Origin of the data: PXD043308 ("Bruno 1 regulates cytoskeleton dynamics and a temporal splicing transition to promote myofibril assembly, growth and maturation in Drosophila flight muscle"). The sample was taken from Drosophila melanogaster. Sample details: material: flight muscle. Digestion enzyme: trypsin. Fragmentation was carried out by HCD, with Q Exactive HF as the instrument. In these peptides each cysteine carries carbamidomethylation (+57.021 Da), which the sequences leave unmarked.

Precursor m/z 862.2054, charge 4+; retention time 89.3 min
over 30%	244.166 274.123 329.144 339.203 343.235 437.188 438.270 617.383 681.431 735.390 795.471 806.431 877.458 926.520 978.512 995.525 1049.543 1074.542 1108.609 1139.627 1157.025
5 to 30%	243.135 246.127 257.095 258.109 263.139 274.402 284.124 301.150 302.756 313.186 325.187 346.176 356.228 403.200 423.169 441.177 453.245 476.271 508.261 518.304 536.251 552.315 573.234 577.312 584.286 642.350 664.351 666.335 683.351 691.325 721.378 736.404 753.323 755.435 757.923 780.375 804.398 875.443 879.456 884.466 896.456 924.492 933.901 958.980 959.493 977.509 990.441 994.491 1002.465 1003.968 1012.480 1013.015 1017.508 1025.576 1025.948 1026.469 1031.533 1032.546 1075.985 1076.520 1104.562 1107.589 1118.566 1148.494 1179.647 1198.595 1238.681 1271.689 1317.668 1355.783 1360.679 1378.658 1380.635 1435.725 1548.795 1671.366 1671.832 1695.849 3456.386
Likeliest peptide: DNVFNYYIPLHGLVSYGALAVNVMNPQIVPK
Certainty: strong, 90%
Modifications: none
Formula: C161H245N39O43S
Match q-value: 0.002
Protein's organism: Drosophila melanogaster
Order not shown by the fragments: D1-V3, F4-Y6, Y7-L10, H11-A20, P26-I28, P30-K31
Peak identities:
ion	m/z
y2	244.166
a3	301.150
int(VNV)	313.186
b3	329.144
int(PQI)	339.203
y3	343.235
int(PQIV)	438.270
int(NYY)	441.177
int(NPQI)	453.245
b5-17	573.234
y6	681.431
y21^3	736.404
b6	753.323
y7	795.471
y8	926.520
y9	1025.576
b20^2	1104.562
y10	1139.627
y11	1238.681
b24-17^2	1317.668